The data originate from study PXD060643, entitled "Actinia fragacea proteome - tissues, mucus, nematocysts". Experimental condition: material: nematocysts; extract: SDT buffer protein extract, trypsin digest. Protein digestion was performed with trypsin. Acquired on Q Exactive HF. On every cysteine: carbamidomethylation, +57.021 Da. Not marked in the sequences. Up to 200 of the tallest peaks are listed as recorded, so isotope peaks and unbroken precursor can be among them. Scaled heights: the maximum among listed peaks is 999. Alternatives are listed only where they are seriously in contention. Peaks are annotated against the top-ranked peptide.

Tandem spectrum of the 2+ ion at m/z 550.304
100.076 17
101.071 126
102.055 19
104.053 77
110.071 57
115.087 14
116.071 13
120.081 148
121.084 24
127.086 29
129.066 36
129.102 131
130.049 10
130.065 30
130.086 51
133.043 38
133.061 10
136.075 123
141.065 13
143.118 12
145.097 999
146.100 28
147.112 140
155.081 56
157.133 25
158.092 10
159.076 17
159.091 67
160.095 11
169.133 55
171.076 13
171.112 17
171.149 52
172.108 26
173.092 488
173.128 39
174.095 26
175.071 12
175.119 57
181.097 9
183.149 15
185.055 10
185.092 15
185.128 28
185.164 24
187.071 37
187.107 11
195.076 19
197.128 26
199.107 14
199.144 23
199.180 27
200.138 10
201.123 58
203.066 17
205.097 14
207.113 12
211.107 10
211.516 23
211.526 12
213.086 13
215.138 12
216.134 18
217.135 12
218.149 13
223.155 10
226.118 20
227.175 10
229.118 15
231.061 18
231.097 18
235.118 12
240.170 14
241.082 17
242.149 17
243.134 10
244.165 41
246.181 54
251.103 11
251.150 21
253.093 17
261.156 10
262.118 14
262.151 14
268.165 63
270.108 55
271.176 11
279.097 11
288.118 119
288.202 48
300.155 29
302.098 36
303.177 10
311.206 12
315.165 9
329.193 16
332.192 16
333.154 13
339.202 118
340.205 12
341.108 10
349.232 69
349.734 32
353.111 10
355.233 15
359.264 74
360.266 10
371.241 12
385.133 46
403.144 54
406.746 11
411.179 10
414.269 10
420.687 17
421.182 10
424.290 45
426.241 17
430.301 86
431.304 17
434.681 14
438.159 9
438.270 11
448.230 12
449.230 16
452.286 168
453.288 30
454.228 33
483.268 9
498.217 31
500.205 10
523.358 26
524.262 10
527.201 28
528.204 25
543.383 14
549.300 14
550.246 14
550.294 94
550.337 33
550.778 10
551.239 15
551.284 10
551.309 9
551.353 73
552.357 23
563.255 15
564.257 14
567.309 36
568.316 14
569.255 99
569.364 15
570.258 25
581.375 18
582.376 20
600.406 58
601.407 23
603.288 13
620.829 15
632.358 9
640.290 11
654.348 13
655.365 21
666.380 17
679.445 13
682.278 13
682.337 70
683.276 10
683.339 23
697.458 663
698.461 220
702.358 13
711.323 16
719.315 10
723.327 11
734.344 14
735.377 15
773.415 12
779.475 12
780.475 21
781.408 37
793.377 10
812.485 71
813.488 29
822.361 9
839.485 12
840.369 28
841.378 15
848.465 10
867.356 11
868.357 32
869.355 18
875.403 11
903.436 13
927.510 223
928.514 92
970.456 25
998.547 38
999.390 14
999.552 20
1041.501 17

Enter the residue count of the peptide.
11 residues long.

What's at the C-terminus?
That is lysine (K).

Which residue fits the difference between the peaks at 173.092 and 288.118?
Gap 115.026: aspartate (D), residue mass 115.027.

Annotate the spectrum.
ion	m/z
y1	147.112
y2	246.181
y3	359.264
y4	430.301
y5	543.383
y6	600.406
y7	697.458
y7(2+)	349.232
y8	812.485
y8(2+)	406.746
y9	927.510
y10	998.547
b2	173.092
b3	288.118
b4	403.144
y1-H2O	129.102
y1-NH3	130.086
b2-H2O	155.081
b3-H2O	270.108
b4-H2O	385.133
b8-H2O	723.327
a2	145.097
internal GL-CO	143.118
internal LA-CO	157.133
internal AD-CO	159.076
internal GL	171.112
internal DP-CO	185.092
internal LA	185.128
internal AD	187.071
internal DD-CO	203.066
internal DP	213.086
internal DD	231.061
internal GLA	242.149
internal PGL	268.165
internal ADD	302.098
internal PGLA	339.202
internal GLAL	355.233
internal PGLAL	452.286
internal PGLALV	551.353
a2+i	146.100
b2+i	174.095
internal PGLA+i	340.205
y7(2+)+i	349.734
y3+i	360.266
y4+i	431.304
internal PGLAL+i	453.288
internal PGLALV+i	552.357
y6+i	601.407
y7+i	698.461
y8+i	813.488
y9+i	928.514
y10+i	999.552

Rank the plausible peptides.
{"TADDPGLALVK": 0.99}

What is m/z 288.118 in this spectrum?
m/z: 288.118 | Ion: b3 | Description: the first 3 residues (TAD), charge 1+

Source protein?
Dolichyl-diphosphooligosaccharide--protein glycosyltransferase 48 kDa subunit (LOC116293889, A0A6P8HLG9, Actinia tenebrosa), residues 61 to 71.

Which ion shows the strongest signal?
The ion at m/z 145.097 is a2, corresponding to the first 2 residues (TA), charge 1+, minus CO.